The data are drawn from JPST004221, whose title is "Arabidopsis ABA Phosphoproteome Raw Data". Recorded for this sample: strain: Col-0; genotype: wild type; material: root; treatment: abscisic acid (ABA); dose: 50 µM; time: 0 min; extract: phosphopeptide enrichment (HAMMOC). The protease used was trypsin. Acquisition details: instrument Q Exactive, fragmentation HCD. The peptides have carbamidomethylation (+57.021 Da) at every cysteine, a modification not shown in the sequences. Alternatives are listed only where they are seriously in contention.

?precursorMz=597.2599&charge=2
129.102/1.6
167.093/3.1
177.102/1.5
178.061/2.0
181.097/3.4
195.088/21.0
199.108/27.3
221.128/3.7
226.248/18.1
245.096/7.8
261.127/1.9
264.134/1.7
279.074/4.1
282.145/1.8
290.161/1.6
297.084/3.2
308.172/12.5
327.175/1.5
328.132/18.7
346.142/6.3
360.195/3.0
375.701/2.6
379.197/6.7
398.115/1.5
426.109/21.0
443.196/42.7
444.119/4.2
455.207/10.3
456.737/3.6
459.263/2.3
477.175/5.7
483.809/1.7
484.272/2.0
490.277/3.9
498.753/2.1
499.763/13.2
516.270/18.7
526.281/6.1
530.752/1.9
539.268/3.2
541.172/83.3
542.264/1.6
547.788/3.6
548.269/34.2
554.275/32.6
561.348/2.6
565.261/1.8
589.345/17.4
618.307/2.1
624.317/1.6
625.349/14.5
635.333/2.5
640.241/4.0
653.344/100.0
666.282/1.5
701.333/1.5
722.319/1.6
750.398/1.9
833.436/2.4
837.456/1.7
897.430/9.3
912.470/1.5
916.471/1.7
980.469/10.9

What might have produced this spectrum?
{"GHLM(ox)VVPM(ox)T(ph)P": "99%"}

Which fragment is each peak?
y2 = 297.08 | y3 = 444.12 | y4 = 541.17 | y5 = 640.24 | b2 = 195.09 | b3 = 308.17 | b4 = 455.21 | b5 = 554.28 | b6 = 653.34 | b6^2 = 327.18 | b7 = 750.40 | b7^2 = 375.70 | b8 = 897.43 | y2-H3PO4 = 199.11 | y2-H2O = 279.07 | y3-H3PO4 = 346.14 | y3-H2O = 426.11 | y4-H3PO4 = 443.20 | y4-CH4SO = 477.18 | y5-H3PO4 = 542.26 | b3-H2O = 290.16 | b5-CH4SO = 490.28 | b6-CH4SO = 589.35 | b6-H2O = 635.33 | b8-CH4SO = 833.44 | b9-H3PO4 = 980.47 | a2 = 167.09 | a5 = 526.28 | a6 = 625.35 | p-H3PO4^2 = 548.27 | p-CH4SO^2 = 565.26 | int PM(ox) = 245.10 | int LM(ox) = 261.13 | int LM(ox)V = 360.20 | int LM(ox)VV = 459.26

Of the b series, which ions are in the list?
b2, b3, b4, b5, b6, b7 and b8.